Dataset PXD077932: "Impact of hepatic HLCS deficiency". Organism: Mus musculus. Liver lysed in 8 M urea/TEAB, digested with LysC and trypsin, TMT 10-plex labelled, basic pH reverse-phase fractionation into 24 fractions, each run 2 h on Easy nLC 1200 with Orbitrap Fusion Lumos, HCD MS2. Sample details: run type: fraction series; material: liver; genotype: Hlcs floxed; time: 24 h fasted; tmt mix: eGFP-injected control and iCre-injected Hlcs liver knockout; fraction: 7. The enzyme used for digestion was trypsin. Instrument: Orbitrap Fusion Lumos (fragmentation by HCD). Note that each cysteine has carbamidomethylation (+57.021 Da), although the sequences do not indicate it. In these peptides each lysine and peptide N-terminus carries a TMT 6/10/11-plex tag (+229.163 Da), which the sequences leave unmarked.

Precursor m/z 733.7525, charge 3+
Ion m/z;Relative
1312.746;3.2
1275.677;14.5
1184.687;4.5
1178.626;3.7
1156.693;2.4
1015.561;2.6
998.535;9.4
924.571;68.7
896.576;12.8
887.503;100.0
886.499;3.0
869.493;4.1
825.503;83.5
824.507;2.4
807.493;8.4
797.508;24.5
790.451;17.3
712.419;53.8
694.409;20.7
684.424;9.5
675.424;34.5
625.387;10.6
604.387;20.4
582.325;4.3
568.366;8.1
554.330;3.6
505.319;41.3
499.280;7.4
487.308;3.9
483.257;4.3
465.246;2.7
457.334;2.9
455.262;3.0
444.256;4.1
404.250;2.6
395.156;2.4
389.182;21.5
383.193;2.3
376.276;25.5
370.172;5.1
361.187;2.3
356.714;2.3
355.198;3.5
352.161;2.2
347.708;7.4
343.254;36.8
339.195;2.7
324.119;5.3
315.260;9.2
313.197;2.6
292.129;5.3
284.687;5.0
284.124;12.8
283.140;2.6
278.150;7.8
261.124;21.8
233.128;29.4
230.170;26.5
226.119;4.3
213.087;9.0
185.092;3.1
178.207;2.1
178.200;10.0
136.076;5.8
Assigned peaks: y1 376.276; y2 505.319; y3 604.387; y4 675.424; y5 790.451; y6 887.503; y6++ 444.256; y7 1015.561; y8 1178.626; y9 1275.677; b1 343.254; b3 568.366; b4 625.387; b5 712.419; b6 825.503; b7 924.571; b9 1184.687; b10 1312.746; y2-H2O 487.308; y6-H2O 869.493; y7-NH3 998.535; y7-H2O++ 499.280; b5-H2O 694.409; b6-H2O 807.493; a1 315.260; a5 684.424; a6 797.508; a7 896.576; a9 1156.693; internal-PD-CO 185.092; internal-PD 213.087; internal-PQ 226.119; internal-PY-CO 233.128; internal-PY 261.124; internal-PQG 283.140; internal-PDA 284.124; internal-YQ 292.129; internal-PQGS 370.172; internal-PDAV 383.193; internal-PYQ 389.182; internal-PQGSL 483.257; internal-PQGSLV 582.325; Imm-Y 136.076; intact tag 230.170
Top candidate: LPQGSLVPYQPDAVEK
Confidence: firm
PTMs: only the fixed ones; Elemental formula: C95[13C]8H165N21[15N]2O29; Precursor error: +0.2 ppm; Share of listed intensity explained: 91%; Bonds covered: 14 of 15; Protein's organism: Mus musculus